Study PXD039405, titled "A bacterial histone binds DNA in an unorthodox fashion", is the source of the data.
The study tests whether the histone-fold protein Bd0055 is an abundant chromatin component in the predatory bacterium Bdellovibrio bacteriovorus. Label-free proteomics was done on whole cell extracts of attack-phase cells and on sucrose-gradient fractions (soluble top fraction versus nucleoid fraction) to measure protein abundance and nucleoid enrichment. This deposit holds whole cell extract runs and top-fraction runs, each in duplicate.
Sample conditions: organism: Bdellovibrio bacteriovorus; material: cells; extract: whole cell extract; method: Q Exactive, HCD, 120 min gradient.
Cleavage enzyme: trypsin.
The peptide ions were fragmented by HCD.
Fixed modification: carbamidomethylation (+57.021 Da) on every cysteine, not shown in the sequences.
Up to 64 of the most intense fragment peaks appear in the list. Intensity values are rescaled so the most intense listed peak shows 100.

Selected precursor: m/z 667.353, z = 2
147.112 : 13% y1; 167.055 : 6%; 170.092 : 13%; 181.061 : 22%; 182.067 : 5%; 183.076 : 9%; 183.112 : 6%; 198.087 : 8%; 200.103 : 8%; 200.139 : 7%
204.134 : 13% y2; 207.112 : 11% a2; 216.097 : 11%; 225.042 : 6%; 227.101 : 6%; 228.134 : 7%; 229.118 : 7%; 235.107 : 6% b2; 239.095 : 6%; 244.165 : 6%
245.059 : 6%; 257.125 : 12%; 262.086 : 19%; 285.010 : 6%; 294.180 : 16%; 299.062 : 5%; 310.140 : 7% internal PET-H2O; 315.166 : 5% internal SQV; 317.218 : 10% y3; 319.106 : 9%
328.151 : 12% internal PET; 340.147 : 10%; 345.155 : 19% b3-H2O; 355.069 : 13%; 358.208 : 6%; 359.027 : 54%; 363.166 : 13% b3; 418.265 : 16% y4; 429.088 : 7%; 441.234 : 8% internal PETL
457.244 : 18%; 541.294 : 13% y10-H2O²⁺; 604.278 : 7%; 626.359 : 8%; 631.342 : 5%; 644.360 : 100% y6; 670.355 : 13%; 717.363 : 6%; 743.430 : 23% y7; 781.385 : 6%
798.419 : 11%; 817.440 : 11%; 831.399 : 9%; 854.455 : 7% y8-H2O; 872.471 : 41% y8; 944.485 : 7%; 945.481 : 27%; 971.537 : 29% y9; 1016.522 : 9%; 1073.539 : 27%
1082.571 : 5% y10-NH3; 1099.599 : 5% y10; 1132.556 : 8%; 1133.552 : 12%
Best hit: FSQVEVPETLGK
P(correct): 99%
Alternatives: none close
Explained intensity: 43%; Backbone bonds with an ion: 9 of 11; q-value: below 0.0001; Protein: Uncharacterized protein (Bd3558, Q6MHI4); Residues: 35-46; Order taken from the database: F1-S2, P7-E8